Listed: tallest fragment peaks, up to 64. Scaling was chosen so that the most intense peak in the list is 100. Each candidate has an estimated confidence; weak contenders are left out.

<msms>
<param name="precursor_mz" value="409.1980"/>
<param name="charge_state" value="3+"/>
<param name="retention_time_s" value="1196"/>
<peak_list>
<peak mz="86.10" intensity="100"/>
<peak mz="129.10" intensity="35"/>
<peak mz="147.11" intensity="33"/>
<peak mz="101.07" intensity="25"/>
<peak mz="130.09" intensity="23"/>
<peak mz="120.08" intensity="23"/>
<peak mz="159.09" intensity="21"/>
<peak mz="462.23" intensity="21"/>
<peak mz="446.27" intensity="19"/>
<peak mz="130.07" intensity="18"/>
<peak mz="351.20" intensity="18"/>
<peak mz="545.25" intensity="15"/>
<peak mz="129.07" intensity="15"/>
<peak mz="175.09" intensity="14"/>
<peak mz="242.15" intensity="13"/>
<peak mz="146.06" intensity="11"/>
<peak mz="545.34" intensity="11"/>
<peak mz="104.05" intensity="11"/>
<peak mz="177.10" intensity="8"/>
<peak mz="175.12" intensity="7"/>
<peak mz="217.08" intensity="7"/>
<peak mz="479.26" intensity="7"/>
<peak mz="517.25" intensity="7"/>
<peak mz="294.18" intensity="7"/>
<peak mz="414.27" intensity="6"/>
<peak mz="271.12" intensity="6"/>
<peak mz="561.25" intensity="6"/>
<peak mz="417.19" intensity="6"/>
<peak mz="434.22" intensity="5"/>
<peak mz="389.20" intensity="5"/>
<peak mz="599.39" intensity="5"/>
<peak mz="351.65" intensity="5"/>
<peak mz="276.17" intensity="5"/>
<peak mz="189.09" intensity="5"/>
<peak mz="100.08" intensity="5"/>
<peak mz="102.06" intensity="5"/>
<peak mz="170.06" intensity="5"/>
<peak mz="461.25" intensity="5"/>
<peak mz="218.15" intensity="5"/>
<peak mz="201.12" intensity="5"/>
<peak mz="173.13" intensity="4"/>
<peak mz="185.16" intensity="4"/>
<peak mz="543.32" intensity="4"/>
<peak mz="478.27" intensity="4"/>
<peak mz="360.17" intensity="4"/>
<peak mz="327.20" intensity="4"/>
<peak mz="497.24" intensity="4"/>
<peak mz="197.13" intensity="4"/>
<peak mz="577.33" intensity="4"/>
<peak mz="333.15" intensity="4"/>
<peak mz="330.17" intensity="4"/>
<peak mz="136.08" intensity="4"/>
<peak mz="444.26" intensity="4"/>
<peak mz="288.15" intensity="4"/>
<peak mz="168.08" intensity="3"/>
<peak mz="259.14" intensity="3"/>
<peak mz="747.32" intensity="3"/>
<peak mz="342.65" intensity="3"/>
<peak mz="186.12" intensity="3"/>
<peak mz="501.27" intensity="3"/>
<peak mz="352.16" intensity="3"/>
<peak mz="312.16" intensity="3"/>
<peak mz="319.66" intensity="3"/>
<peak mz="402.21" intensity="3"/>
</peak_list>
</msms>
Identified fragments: 101.07 (Q immonium) | 102.06 (E immonium) | 104.05 (M immonium) | 120.08 (F immonium) | 129.10 (y1-H2O) | 130.09 (y1-NH3) | 147.11 (y1) | 159.09 (W immonium) | 271.12 (b2-NH3) | 288.15 (b2) | 294.18 (y2) | 333.15 (QGF internal) | 351.20 (y3) | 389.20 (a3) | 417.19 (b3) | 461.25 (y4-H2O) | 462.23 (y4-NH3) | 479.26 (y4) | 517.25 (a4) | 545.25 (b4) | 747.32 (b5)
Potential peptides:
  MREQW[+15.9949]QGFK 0.75
  M[+15.9949]REQWQGFK 0.25
Protein match: Formate acetyltransferase (pflB, E6MHQ6) | Residues: 1-9 | Taxon: Pseudoramibacter alactolyticus

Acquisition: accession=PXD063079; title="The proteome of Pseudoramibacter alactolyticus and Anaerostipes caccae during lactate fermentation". The study covers Anaerostipes caccae and Pseudoramibacter alactolyticus. The enzyme used for digestion was trypsin. Precursors were fragmented using HCD; instrument: Q Exactive.